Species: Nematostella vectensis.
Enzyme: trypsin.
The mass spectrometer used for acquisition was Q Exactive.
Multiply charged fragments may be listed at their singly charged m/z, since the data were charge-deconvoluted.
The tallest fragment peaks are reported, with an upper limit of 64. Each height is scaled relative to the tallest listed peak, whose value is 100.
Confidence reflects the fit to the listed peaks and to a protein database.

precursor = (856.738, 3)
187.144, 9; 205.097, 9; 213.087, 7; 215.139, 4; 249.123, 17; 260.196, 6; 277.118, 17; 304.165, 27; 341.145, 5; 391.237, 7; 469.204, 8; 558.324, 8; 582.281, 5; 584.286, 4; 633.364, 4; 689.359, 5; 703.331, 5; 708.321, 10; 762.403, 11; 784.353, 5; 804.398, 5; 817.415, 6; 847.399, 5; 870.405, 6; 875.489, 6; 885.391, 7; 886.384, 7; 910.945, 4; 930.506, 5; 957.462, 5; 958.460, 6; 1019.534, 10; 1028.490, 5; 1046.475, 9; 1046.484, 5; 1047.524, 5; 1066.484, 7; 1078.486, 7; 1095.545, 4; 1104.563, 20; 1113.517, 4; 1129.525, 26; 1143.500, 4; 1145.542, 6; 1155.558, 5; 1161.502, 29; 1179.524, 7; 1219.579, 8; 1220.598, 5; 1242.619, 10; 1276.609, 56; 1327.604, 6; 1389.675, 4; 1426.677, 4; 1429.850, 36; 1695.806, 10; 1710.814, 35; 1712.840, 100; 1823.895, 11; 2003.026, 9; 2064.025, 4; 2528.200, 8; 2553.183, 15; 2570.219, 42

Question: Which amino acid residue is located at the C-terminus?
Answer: Lysine [K].

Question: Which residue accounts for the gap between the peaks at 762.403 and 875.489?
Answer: The gap comes to 113.086. The residue that fits is leucine or isoleucine (L/I), residue mass 113.084.

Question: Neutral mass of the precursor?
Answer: 2567.192 Da [(m/z − 1.00728) × 3].

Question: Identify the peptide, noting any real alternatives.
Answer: FETSKDPDSATLGDGGDIEEIMLK
Probability correct: 99%

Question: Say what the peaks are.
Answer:
249.123 a2
260.196 y2
277.118 b2
391.237 y3
633.364 y5
708.321 b6
762.403 y6
875.489 y7
1047.524 y9
1078.486 b10
1104.563 y10
1161.502 b11-H2O
1179.524 b11
1219.579 y11
1276.609 y12
1389.675 y13